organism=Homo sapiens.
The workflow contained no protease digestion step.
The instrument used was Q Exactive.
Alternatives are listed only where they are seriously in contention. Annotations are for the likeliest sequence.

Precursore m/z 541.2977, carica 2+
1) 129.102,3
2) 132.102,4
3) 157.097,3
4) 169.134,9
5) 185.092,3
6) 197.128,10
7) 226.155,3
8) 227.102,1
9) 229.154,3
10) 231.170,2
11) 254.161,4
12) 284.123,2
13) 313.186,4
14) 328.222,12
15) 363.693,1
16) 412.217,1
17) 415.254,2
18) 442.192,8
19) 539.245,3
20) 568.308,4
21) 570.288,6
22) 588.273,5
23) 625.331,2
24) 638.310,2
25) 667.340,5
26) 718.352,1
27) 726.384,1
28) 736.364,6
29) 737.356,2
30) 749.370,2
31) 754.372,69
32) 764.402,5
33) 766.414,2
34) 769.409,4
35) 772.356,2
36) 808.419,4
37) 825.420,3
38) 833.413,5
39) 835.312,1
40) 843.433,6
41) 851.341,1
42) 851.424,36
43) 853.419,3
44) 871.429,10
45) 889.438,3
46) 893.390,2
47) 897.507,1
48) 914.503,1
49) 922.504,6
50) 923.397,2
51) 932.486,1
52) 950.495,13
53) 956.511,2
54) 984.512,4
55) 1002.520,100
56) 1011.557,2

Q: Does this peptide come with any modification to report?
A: The answer is no.

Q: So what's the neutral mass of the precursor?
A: 1080.581 Da. Working: subtract the proton mass 1.00728 from the m/z, then multiply by 2.

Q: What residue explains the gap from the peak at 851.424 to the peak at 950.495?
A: Here the gap is 99.071, a match for valine (V) with its residue mass of 99.068.

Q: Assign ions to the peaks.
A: 132.10 -> y1 +L; 231.17 -> y2 +V; 328.22 -> y3 +P; 769.41 -> y8; 897.51 -> y9 +K; 185.09 -> b2 +SP; 313.19 -> b3 +K; 568.31 -> b6 +PGT; 625.33 -> b7 +G; 754.37 -> b8 +E; 851.42 -> b9 +P; 950.50 -> b10 +V; 736.36 -> b8-H2O; 833.41 -> b9-H2O; 932.49 -> b10-H2O; 157.10 -> a2; 922.50 -> a10; 169.13 -> int PV-CO; 197.13 -> int PV; 226.16 -> int PK; 227.10 -> int EP; 284.12 -> int GEP; 442.19 -> int PGTGE; 539.25 -> int PGTGEP

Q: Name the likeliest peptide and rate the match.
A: SPKPGTGEPVL, confident

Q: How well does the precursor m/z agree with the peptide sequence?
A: Theoretical m/z = 541.2980, thus error = -0.6 ppm.

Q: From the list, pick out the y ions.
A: y1, y2, y3, y8 and y9.